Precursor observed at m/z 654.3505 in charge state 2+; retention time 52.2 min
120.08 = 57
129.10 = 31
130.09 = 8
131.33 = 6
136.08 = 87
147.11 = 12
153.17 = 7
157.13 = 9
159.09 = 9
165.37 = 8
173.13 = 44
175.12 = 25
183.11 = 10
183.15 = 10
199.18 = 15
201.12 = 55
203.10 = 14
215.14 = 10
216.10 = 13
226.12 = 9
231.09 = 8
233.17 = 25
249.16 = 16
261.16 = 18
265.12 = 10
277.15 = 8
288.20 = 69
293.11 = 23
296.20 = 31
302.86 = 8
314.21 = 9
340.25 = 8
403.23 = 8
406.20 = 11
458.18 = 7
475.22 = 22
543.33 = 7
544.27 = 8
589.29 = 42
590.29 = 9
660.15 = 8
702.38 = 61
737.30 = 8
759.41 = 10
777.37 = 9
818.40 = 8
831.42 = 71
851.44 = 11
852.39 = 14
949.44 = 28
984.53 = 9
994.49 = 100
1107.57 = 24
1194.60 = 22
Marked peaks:
- 175.12: y1
- 288.20: y2
- 403.23: y3
- 589.29: y5
- 702.38: y6
- 831.42: y7
- 994.49: y8
- 1107.57: y9
- 1194.60: y10
- 201.12: b2
- 314.21: b3
- 183.11: b2-H2O
- 296.20: b3-H2O
- 173.13: a2
- 249.16: internal IY-CO
- 265.12: internal YE-CO
- 277.15: internal IY
- 293.11: internal YE
- 406.20: internal IYE
- 136.08: imm(Y)
Potential peptides:
* LSIYELGEN[Deamidated]IR - 99%
PTMs: deamidation on N9; Chemical formula: C58H94N14O20; Precursor error: +7.3 ppm; Share of listed intensity explained: 62%; Measured neutral mass: 1306.686 Da; Order not shown by the fragments: G7-E8

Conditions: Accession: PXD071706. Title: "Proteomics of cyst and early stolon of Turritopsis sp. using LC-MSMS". Proteomic comparison of mechanical injury-induced cysts and early stolons of the immortal jellyfish Turritopsis sp., focusing on extracellular signal sensing and translation initiation. Three biological replicates of each stage were analysed label-free. Cysts and early stolons lysed, reduced/alkylated, proteolytically digested and cleaned up; label-free LC-MS/MS on an Orbitrap instrument; data processed in Proteome Discoverer. The protease here was trypsin. Fragmentation: HCD; instrument: LTQ Orbitrap.